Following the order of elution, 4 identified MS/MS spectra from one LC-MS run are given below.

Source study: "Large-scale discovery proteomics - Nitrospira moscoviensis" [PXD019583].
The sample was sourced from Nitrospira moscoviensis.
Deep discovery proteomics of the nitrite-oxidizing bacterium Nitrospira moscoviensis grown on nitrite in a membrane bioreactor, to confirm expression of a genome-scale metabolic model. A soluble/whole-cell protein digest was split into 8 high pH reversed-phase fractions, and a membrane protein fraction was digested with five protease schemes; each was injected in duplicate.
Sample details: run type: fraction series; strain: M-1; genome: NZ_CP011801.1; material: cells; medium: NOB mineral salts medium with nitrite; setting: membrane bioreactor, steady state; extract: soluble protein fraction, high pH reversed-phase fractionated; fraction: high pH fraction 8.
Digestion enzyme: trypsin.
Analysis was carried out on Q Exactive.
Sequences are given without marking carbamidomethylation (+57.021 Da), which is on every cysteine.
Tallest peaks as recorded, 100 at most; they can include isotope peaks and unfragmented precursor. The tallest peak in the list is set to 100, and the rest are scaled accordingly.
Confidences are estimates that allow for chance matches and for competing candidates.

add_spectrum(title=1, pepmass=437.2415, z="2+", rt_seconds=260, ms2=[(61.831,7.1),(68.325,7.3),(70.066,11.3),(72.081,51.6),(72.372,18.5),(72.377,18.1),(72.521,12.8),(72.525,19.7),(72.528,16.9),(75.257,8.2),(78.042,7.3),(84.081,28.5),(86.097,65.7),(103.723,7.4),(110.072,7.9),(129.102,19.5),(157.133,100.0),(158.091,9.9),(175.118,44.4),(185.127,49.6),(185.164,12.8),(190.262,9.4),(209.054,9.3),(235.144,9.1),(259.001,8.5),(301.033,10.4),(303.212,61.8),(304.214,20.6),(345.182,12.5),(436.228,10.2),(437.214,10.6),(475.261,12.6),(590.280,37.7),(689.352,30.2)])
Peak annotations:
ion	m/z
immonium V	72.081
immonium K-NH3	84.081
immonium L/I	86.097
a2	157.133
y1-NH3	158.091
y1	175.118
b2	185.127
y2	303.212
y2 M+1	304.214
y6^2+	345.182
y4	475.261
y5	590.280
y6	689.352
Best match: ALVDGDKR
Confidence in the match: very high, 99%
Formula: C36H64N12O13
Monoisotopic mass: 872.4716 Da
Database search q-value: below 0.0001

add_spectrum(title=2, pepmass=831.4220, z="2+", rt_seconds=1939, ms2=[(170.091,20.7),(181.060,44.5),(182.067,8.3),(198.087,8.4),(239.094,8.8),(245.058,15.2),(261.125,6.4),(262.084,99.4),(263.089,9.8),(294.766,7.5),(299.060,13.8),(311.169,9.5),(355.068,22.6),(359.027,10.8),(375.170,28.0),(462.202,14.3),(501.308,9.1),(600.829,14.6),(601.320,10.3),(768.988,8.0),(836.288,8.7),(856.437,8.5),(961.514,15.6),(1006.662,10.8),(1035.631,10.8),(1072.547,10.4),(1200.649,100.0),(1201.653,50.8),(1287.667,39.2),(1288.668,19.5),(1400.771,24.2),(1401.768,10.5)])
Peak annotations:
ion	m/z
b2-CH4SO	198.087
b2-NH3	245.058
M[Oxidation]L internal	261.125
b2	262.084
b2 M+1	263.089
b3-CH4SO	311.169
b3	375.170
b4	462.202
y4	501.308
y11^2+	600.829
y8	961.514
y11	1200.649
y11 M+1	1201.653
y12	1287.667
y12 M+1	1288.668
y13	1400.771
y13 M+1	1401.768
Best match: NM[Oxidation]LSPAANFQARPTK
Confidence in the match: high, 90%
Formula: C71H116N22O22S
Monoisotopic mass: 1660.8355 Da
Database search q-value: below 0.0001

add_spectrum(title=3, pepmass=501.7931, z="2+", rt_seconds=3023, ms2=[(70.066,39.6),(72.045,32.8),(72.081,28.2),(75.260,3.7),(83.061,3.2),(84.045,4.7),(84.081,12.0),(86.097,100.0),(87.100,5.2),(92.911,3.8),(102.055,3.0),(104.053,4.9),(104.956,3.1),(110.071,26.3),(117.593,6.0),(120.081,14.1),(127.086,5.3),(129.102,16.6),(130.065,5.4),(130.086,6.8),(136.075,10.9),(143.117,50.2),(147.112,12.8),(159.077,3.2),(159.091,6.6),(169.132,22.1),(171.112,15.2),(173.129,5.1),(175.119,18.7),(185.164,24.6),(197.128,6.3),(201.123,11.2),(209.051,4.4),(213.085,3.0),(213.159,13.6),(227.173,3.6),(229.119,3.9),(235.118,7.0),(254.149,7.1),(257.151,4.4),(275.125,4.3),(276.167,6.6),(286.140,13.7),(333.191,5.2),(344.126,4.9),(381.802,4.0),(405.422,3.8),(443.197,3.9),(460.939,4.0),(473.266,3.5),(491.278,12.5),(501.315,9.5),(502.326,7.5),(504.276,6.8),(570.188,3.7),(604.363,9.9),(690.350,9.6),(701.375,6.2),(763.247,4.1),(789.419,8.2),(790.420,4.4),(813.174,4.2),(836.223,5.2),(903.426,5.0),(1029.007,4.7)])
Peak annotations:
ion	m/z
immonium V	72.081
immonium K-NH3	84.081
immonium L/I	86.097
immonium L/I M+1	87.100
y1-H2O	129.102
y1-NH3	130.086
a2	143.117
y1	147.112
b2	171.112
b3	286.140
y5-H2O	473.266
y5	491.278
y6	604.363
Best match: GLDLISGTVK
Confidence in the match: very high, 99%
Formula: C44H79N11O15
Monoisotopic mass: 1001.5757 Da
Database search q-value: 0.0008

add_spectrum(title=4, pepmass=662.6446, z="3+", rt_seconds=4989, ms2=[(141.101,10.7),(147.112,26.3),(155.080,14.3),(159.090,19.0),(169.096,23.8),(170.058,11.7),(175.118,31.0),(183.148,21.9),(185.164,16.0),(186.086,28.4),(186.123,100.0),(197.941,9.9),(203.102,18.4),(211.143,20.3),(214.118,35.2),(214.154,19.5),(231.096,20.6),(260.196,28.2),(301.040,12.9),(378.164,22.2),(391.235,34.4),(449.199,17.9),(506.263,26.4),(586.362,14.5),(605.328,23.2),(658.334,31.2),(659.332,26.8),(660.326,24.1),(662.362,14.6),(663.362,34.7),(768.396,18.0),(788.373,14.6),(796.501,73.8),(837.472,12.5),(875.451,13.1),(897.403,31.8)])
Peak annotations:
ion	m/z
y1	147.112
a2	186.123
b2	214.118
y2	260.196
YVD internal	378.164
y3	391.235
y4	506.263
y5	605.328
y6	768.396
b8	788.373
Best match: NVNAGFNAATEEYVDMIK
Confidence in the match: high, 90%
Formula: C86H132N22O30S
Monoisotopic mass: 1984.9200 Da
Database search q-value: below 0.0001